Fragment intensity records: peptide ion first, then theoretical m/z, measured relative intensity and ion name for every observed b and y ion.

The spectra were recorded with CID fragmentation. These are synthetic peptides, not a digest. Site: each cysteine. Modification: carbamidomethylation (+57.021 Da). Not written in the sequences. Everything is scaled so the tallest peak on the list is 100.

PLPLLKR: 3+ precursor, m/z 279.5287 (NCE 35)
1. 175.119,8 <y1>
2. 208.653,4 <y3 2+>
3. 211.144,18 <b2>
4. 265.195,4 <y4 2+>
5. 303.214,15 <y2>
6. 308.197,4 <b3>
7. 313.721,100 <y5 2+>
8. 370.263,74 <y6 2+>
9. 416.298,12 <y3>
10. 421.281,10 <b4>
11. 529.382,1 <y4>

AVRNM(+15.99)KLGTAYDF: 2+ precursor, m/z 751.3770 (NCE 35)
1. 281.113,3 <y2>
2. 327.214,4 <b3>
3. 441.257,3 <b4>
4. 444.177,5 <y3>
5. 494.274,4 <b9 2+>
6. 515.214,2 <y4>
7. 529.792,8 <b10 2+>
8. 588.292,10 <b5>
9. 611.324,8 <b11 2+>
10. 616.261,6 <y5>
11. 666.324,3 <y11 2+>
12. 668.838,100 <b12 2+>
13. 673.283,6 <y6>
14. 715.858,6 <y12 2+>
15. 716.387,11 <b6>
16. 786.367,4 <y7>
17. 829.471,19 <b7>
18. 886.493,3 <b8>
19. 914.462,3 <y8>
20. 987.540,5 <b9>
21. 1058.578,6 <b10>
22. 1175.540,3 <y10>

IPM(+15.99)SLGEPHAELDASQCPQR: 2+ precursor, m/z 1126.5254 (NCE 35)
1. 400.230,5 <y3>
2. 560.261,11 <y4>
3. 744.360,16 <b7>
4. 754.849,8 <y13 2+>
5. 775.352,11 <y6>
6. 846.389,53 <y7>
7. 847.881,21 <y15 2+>
8. 947.939,24 <y17 2+>
9. 961.416,16 <y8>
10. 978.471,5 <b9>
11. 1021.457,21 <y18 2+>
12. 1049.508,8 <b10>
13. 1069.983,21 <y19 2+>
14. 1074.500,16 <y9>
15. 1178.551,5 <b11>
16. 1203.542,16 <y10>
17. 1274.579,16 <y11>
18. 1291.635,8 <b12>
19. 1406.662,21 <b13>
20. 1411.638,5 <y12>
21. 1477.699,3 <b14>
22. 1508.691,100 <y13>
23. 1637.734,3 <y14>
24. 1694.755,16 <y15>
25. 1852.820,3 <b17>
26. 1894.871,3 <y17>

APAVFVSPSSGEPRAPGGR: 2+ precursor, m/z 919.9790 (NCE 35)
1. 339.203,1 <b4>
2. 386.215,13 <y4>
3. 457.252,9 <y5>
4. 486.271,9 <b5>
5. 492.254,3 <y10 2+>
6. 535.771,1 <y11 2+>
7. 584.297,5 <y12 2+>
8. 585.340,11 <b6>
9. 613.353,3 <y6>
10. 627.813,8 <y13 2+>
11. 672.372,5 <b7>
12. 677.347,8 <y14 2+>
13. 691.857,3 <b14 2+>
14. 710.406,100 <y7>
15. 727.375,4 <b15 2+>
16. 750.881,13 <y15 2+>
17. 775.902,3 <b16 2+>
18. 800.416,12 <y16 2+>
19. 804.412,3 <b17 2+>
20. 832.923,5 <b18 2+>
21. 835.934,29 <y17 2+>
22. 839.448,4 <y8>
23. 856.456,23 <b9>
24. 884.460,19 <y18 2+>
25. 896.470,13 <y9>
26. 943.488,4 <b10>
27. 983.502,3 <y10>
28. 1000.510,3 <b11>
29. 1070.534,3 <y11>
30. 1129.552,35 <b12>
31. 1167.587,16 <y12>
32. 1254.619,11 <y13>
33. 1353.687,5 <y14>
34. 1382.706,11 <b14>
35. 1453.743,11 <b15>
36. 1500.755,4 <y15>
37. 1664.839,7 <b18>

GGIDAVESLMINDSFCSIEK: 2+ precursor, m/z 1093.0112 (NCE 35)
1. 343.161,2 <b4>
2. 389.239,2 <y3>
3. 414.198,2 <b5>
4. 476.271,12 <y4>
5. 513.267,8 <b6>
6. 606.782,1 <y10 2+>
7. 636.302,18 <y5>
8. 642.309,8 <b7>
9. 672.302,4 <y11 2+>
10. 729.341,12 <b8>
11. 772.360,1 <y13 2+>
12. 783.371,17 <y6>
13. 836.881,4 <y14 2+>
14. 842.425,28 <b9>
15. 870.403,34 <y7>
16. 886.416,4 <y15 2+>
17. 921.934,4 <y16 2+>
18. 973.466,46 <b10>
19. 979.448,5 <y17 2+>
20. 985.430,35 <y8>
21. 1035.990,4 <y18 2+>
22. 1064.500,20 <y19 2+>
23. 1099.472,16 <y9>
24. 1200.593,6 <b12>
25. 1212.557,94 <y10>
26. 1315.620,16 <b13>
27. 1343.597,100 <y11>
28. 1402.652,6 <b14>
29. 1456.681,22 <y12>
30. 1543.713,36 <y13>
31. 1549.720,5 <b15>
32. 1672.756,25 <y14>
33. 1709.751,6 <b16>
34. 1771.824,5 <y15>
35. 1796.783,5 <b17>
36. 1909.867,6 <b18>

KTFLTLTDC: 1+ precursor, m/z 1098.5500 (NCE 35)
1. 395.123,2 <y3>
2. 490.302,8 <b4>
3. 508.207,3 <y4>
4. 591.350,13 <b5>
5. 609.255,4 <y5>
6. 704.434,42 <b6>
7. 722.339,5 <y6>
8. 805.482,30 <b7>
9. 869.407,6 <y7>
10. 920.509,100 <b8>
11. 970.455,5 <y8>

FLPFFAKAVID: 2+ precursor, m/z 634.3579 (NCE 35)
1. 247.129,7 <y2>
2. 261.160,6 <b2>
3. 358.213,2 <b3>
4. 417.234,5 <y4>
5. 461.763,1 <b8 2+>
6. 504.282,100 <y9 2+>
7. 505.281,38 <b4>
8. 511.297,6 <b9 2+>
9. 545.329,6 <y5>
10. 560.824,5 <y10 2+>
11. 567.839,38 <b10 2+>
12. 616.366,29 <y6>
13. 652.349,3 <b5>
14. 723.386,5 <b6>
15. 763.435,5 <y7>
16. 851.481,6 <b7>
17. 910.503,2 <y8>
18. 922.519,2 <b8>
19. 1007.556,35 <y9>
20. 1021.587,23 <b9>
21. 1134.671,1 <b10>

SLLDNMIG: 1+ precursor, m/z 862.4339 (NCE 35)
1. 429.234,7 <b4>
2. 434.207,1 <y4>
3. 543.277,10 <b5>
4. 549.234,1 <y5>
5. 662.318,10 <y6>
6. 674.318,76 <b6>
7. 787.402,100 <b7>

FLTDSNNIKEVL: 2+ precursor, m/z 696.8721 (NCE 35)
1. 231.170,4 <y2>
2. 261.160,4 <b2>
3. 362.207,4 <b3>
4. 415.243,1 <y7 2+>
5. 458.759,1 <y8 2+>
6. 477.234,5 <b4>
7. 488.308,19 <y4>
8. 564.266,6 <b5>
9. 566.796,3 <y10 2+>
10. 581.791,54 <b10 2+>
11. 601.392,5 <y5>
12. 623.338,28 <y11 2+>
13. 631.325,100 <b11 2+>
14. 678.309,32 <b6>
15. 715.435,2 <y6>
16. 829.478,2 <y7>
17. 905.436,13 <b8>
18. 916.510,5 <y8>
19. 1031.537,3 <y9>
20. 1033.531,4 <b9>
21. 1132.584,12 <y10>
22. 1162.574,14 <b10>
23. 1261.642,2 <b11>

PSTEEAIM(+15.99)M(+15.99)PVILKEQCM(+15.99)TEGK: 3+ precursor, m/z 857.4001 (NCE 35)
1. 286.140,2 <b3>
2. 333.177,2 <y3>
3. 371.149,4 <y6 2+>
4. 415.182,14 <b4>
5. 434.225,2 <y4>
6. 435.178,2 <y7 2+>
7. 499.700,4 <y8 2+>
8. 544.225,16 <b5>
9. 563.747,13 <y9 2+>
10. 581.260,12 <y5>
11. 615.262,34 <b6>
12. 620.289,18 <y10 2+>
13. 676.831,14 <y11 2+>
14. 726.365,8 <y12 2+>
15. 728.346,30 <b7>
16. 741.291,16 <y6>
17. 774.892,51 <y13 2+>
18. 786.904,13 <b14 2+>
19. 848.409,87 <y14 2+>
20. 869.349,6 <y7>
21. 875.382,10 <b8>
22. 915.455,11 <b16 2+>
23. 921.927,92 <y15 2+>
24. 978.469,78 <y16 2+>
25. 995.470,5 <b17 2+>
26. 998.392,20 <y8>
27. 1013.988,100 <y17 2+>
28. 1022.417,18 <b9>
29. 1068.988,4 <b18 2+>
30. 1078.509,87 <y18 2+>
31. 1119.470,4 <b10>
32. 1126.487,17 <y9>
33. 1143.030,45 <y19 2+>
34. 1184.033,17 <b20 2+>
35. 1193.554,76 <y20 2+>
36. 1212.544,5 <b21 2+>
37. 1218.538,7 <b11>
38. 1237.070,33 <y21 2+>
39. 1239.571,10 <y10>
40. 1331.622,6 <b12>
41. 1352.655,7 <y11>
42. 1444.706,5 <b13>
43. 1451.723,1 <y12>
44. 1548.776,4 <y13>

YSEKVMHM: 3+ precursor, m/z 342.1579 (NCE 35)
1. 150.058,6 <y1>
2. 251.103,6 <b2>
3. 259.117,5 <y4 2+>
4. 287.117,2 <y2>
5. 304.158,10 <b5 2+>
6. 323.164,14 <y5 2+>
7. 380.145,2 <b3>
8. 387.685,20 <y6 2+>
9. 418.158,9 <y3>
10. 431.202,100 <y7 2+>
11. 438.208,13 <b7 2+>
12. 517.226,3 <y4>
13. 645.321,1 <y5>